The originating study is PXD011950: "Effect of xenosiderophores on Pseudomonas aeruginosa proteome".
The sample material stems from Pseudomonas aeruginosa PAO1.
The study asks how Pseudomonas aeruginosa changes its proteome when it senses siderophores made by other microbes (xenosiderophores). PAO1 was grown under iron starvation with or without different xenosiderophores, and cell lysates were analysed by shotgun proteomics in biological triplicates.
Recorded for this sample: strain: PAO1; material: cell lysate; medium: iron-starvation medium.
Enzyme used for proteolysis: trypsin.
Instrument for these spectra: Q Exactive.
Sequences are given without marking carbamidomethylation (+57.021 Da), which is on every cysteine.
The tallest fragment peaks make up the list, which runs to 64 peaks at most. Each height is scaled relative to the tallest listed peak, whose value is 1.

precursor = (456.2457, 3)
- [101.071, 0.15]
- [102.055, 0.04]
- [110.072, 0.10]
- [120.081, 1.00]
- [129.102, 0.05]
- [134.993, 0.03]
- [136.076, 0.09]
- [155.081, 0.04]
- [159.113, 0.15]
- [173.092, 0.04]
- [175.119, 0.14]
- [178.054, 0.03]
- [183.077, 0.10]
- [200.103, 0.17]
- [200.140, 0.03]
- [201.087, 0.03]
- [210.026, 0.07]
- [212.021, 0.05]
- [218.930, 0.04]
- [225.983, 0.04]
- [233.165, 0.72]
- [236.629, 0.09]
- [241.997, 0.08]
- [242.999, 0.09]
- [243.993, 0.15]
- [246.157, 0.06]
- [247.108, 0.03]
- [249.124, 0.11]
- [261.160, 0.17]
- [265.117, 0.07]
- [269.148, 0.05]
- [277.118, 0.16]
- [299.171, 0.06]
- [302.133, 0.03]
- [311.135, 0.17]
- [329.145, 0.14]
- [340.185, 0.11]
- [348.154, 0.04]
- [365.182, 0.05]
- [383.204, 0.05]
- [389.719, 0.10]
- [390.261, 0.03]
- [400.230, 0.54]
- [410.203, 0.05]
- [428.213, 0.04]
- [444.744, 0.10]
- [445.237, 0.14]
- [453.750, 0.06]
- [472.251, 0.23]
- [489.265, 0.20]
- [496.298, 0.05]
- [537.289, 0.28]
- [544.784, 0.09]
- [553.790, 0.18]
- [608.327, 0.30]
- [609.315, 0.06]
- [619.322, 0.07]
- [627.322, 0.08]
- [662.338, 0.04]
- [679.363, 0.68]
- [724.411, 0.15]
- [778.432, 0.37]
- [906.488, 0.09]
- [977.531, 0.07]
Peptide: LFEAQVAAHPQR
Conf.: confident, 99%
Mods: none
Mass error: -0.0 ppm
Intensity explained: 77%
Taxon: Pseudomonas aeruginosa
Precursor neutral mass: 1365.715 Da
Fragment matches:
101.071	imm. Q
102.055	imm. E
110.072	imm. H
120.081	imm. F
173.092	internal-EA-CO
175.119	y1
183.077	internal-EA-H2O
200.103	internal-AQ
201.087	internal-EA
233.165	a2
249.124	internal-FE-CO
261.160	b2
269.148	y4++
277.118	internal-FE
299.171	internal-AQV
311.135	internal-EAQ-H2O
329.145	internal-EAQ
340.185	y6++
348.154	internal-FEA
383.204	y3-NH3
389.719	y7++
400.230	y3
428.213	internal-EAQV
445.237	y8-NH3++
453.750	y8++
489.265	y9++
537.289	y4
544.784	y10-H2O++
553.790	y10++
608.327	y5
627.322	y11++
662.338	y6-NH3
679.363	y6
778.432	y7
906.488	y8
977.531	y9